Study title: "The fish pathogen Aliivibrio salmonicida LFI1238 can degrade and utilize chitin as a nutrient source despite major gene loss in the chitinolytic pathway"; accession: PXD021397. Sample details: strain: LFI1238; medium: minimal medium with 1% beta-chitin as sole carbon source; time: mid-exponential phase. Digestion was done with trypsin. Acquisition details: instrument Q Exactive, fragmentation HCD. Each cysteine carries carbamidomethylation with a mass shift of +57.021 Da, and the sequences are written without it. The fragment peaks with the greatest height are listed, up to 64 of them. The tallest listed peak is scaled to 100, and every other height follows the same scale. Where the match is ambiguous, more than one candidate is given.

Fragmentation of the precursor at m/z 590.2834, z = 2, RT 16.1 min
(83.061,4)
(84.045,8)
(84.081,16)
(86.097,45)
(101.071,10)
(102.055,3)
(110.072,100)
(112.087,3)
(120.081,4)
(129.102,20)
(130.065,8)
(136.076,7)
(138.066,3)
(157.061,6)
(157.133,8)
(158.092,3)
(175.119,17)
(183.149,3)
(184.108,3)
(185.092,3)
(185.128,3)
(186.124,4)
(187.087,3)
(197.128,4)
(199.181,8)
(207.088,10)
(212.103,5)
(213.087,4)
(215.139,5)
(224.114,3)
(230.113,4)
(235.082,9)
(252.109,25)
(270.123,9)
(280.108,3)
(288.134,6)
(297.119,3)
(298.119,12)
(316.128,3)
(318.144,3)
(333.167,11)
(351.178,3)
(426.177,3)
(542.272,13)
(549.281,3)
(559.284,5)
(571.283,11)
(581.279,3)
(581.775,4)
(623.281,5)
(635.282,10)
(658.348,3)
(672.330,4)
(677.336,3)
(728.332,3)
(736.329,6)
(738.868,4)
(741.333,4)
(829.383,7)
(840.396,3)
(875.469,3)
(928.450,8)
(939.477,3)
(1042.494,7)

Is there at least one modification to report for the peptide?
No modifications to list.

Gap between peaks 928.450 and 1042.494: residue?
The spacing of 114.044 matches asparagine (N), whose residue mass is 114.043.

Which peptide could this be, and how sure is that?
HNVTADGFYR (prob. 99%)

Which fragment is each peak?
110.072: immonium H
112.087: immonium R-NH3
120.081: immonium F
136.076: immonium Y
158.092: y1-NH3
175.119: y1
224.114: a2
235.082: b2-NH3
252.109: b2
333.167: b3-H2O
351.178: b3
542.272: y4
581.279: parent-H2O++
728.332: y6
829.383: y7
928.450: y8
1042.494: y9

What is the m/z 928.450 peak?
You are looking at y8 at m/z 928.450, which corresponds to the last 8 residues (VTADGFYR), charge 1+.

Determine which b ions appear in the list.
b2 and b3.